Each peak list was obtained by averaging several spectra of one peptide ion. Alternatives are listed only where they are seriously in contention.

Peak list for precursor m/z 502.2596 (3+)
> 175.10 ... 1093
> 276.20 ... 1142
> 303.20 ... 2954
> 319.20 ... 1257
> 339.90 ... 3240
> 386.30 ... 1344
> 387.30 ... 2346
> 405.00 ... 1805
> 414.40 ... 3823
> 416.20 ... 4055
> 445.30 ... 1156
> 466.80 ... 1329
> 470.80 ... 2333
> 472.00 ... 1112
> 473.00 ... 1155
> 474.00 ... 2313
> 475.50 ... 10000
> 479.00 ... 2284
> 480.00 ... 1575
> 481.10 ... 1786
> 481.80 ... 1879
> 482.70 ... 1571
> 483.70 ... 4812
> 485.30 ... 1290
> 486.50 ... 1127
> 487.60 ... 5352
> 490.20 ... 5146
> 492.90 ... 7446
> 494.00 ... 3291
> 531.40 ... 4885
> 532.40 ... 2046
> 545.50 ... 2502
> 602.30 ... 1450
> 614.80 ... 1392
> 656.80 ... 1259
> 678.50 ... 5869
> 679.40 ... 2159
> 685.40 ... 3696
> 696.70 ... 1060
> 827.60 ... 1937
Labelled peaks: y1 175.10, y2 303.20, y3 416.20, y4 531.40, y5 678.50, y5^2 339.90, y11^2 696.70, b7 827.60, b7^2 414.40, b8^2 487.60, b9^2 545.50, b10^2 602.30, b8-H2O^2 479.00, y4 iso1 532.40, y5 iso1 679.40
ID: LKEEPTEFDIQR
Confidence: firm, 99%
Modified residues: none | Formula: C66H105N17O23 | Monoisotopic mass: 1503.7569 Da | Intensity explained: 41% | Taxon: Schizosaccharomyces pombe

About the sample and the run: Sample source (organism): Schizosaccharomyces pombe. Fragmentation: CID. Fragment m/z values are accurate only to about 0.5.